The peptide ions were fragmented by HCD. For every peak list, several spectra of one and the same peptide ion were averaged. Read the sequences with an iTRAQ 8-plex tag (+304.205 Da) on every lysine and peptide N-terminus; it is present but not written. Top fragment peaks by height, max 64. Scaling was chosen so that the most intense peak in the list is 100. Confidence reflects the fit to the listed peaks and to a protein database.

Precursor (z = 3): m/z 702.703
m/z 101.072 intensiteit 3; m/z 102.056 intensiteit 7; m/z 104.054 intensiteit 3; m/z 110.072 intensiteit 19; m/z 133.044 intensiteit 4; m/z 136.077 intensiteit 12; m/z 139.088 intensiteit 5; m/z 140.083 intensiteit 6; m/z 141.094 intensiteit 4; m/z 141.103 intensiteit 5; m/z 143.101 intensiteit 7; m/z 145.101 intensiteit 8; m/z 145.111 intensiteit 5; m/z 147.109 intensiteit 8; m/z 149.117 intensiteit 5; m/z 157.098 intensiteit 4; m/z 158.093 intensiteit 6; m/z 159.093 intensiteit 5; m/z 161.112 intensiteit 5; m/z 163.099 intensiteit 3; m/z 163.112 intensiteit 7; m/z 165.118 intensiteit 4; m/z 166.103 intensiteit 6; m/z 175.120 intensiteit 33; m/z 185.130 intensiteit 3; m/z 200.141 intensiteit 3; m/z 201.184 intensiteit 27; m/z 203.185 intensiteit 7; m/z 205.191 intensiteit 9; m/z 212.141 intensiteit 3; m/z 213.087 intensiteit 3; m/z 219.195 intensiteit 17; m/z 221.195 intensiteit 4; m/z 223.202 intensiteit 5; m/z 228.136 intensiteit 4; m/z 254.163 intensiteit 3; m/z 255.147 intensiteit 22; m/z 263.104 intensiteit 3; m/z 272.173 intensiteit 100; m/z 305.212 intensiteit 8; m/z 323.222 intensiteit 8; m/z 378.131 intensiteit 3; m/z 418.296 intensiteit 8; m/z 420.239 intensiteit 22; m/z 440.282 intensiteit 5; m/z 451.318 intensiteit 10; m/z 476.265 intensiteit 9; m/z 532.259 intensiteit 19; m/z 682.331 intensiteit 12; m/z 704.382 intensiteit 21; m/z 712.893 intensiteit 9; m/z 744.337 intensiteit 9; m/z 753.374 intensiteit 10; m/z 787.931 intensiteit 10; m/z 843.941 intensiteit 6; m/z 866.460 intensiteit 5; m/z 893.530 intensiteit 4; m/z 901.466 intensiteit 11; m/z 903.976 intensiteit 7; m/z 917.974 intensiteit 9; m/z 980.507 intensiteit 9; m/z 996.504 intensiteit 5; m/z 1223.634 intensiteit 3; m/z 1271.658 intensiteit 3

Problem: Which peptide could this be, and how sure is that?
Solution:
1. DFDALNILRPDMEPR [secure]

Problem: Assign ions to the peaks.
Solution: {"y1": 175.120, "y2": 272.173, "y4": 532.259, "y6": 744.337, "y12++": 712.893, "y14++": 843.941, "b1": 420.239, "b3": 682.331, "b4": 753.374, "b5": 866.460, "b6": 980.507, "b11++": 787.931, "b13++": 917.974, "y1-NH3": 158.093, "y2-H2O": 254.163, "y2-NH3": 255.147, "y8-NH3": 996.504, "y10-NH3": 1223.634, "y12-NH3++": 704.382, "int(AL)": 185.130, "int(LN-CO)": 200.141, "int(PD)": 213.087, "int(LN)": 228.136, "int(FD)": 263.104, "imm E": 102.056, "imm M": 104.054, "whole tag": 305.212}